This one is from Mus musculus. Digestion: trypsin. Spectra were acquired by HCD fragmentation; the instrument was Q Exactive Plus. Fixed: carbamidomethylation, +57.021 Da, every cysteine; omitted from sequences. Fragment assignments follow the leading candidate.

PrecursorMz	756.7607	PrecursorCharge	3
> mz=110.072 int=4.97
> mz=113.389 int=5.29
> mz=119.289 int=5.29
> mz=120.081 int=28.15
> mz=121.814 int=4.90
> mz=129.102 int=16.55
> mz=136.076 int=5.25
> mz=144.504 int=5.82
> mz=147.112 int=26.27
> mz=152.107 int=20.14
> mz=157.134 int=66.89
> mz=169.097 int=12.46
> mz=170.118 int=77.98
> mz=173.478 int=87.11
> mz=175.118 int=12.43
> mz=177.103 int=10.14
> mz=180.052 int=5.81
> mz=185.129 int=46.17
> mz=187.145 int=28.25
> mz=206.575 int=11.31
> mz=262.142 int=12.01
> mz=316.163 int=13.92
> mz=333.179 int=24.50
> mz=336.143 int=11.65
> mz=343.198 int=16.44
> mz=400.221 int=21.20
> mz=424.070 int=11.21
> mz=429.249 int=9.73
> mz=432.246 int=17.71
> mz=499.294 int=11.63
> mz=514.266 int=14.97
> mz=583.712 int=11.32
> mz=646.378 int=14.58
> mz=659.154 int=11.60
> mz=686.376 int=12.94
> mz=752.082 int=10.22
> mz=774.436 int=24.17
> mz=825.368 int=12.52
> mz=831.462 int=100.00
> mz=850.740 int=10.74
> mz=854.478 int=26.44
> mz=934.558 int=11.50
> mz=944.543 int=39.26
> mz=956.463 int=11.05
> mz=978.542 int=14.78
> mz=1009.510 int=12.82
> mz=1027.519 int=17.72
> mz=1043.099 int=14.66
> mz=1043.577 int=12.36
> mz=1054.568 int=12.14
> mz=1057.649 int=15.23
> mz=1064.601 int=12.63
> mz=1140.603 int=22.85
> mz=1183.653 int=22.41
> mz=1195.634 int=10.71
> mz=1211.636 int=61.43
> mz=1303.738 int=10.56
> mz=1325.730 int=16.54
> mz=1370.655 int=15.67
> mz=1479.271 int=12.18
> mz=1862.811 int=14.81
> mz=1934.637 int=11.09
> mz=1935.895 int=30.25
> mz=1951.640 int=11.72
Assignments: 147.112 [y1+ +K], 262.142 [y2+ +D], 333.179 [y3+ +A], 432.246 [y4+ +V], 646.378 [y5+ +K(hib)], 774.436 [y7+ +GA], 831.462 [y8+ +G], 944.543 [y9+ +L], 185.129 [b2+ +AL], 1027.519 [b9+], 514.266 [b9++], 1140.603 [b10+ +L], 1211.636 [b11+ +A], 129.102 [y1-H2O+], 1009.510 [b9-H2O+], 157.134 [a2+], 1183.653 [a11+], 343.198 [GAK(hib) internal], 400.221 [GGAK(hib) internal], 429.249 [PFLA internal], 120.081 [immonium F]
Best hit: ALESPERPFLAILGGAK(hib)VADK (probable, 90%)
PTMs: hydroxyisobutyrylation on K17 | Calculated monoisotopic mass: 2267.2525 Da | Error: +3.4 ppm | Protein: Phosphoglycerate kinase 1 (Pgk1, P09411) | Taxon: Mus musculus | Order not fixed by the main ion series: A1-L2, E3-F9, G15-A16